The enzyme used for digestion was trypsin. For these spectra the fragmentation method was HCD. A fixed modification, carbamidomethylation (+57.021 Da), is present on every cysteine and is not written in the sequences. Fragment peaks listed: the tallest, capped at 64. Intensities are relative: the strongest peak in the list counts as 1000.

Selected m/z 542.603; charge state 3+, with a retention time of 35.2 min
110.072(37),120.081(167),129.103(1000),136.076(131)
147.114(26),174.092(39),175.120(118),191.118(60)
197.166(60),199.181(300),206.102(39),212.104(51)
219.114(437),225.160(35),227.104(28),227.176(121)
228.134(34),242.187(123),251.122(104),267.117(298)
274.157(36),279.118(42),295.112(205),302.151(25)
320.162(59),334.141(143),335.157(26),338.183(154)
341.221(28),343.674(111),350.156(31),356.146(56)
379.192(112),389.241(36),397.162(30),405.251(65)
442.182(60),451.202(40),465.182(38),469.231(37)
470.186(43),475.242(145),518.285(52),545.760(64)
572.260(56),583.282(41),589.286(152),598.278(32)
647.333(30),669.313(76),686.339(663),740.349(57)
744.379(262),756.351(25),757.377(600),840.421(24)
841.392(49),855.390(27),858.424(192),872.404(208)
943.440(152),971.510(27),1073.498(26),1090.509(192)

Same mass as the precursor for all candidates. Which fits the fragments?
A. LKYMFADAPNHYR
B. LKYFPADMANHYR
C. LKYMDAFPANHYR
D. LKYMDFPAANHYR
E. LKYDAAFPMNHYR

Candidate A, LKYMFADAPNHYR. Ion matches (b and y): 14 for A, 6 for B, 10 for C, 8 for D and 6 for E.

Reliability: 0.98
Explained peaks:
110.072	imm. H
120.081	imm. F
136.076	imm. Y
175.120	y1
191.118	int. FA-CO
212.104	int. PN
219.114	int. FA
225.160	b2-NH3
242.187	b2
251.122	int. MF-CO
267.117	int. YM-CO
279.118	int. MF
295.112	int. YM
334.141	int. FAD
335.157	y5-NH3^2
338.183	y2
343.674	y5^2
350.156	int. MFA
379.192	y6^2
405.251	b3
442.182	int. YMF
465.182	int. MFAD
475.242	y3
518.285	b4-H2O
545.760	y9^2
572.260	y4-NH3
589.286	y4
669.313	y5-NH3
686.339	y5
740.349	y6-NH3
757.377	y6
872.404	y7
943.440	y8
1090.509	y9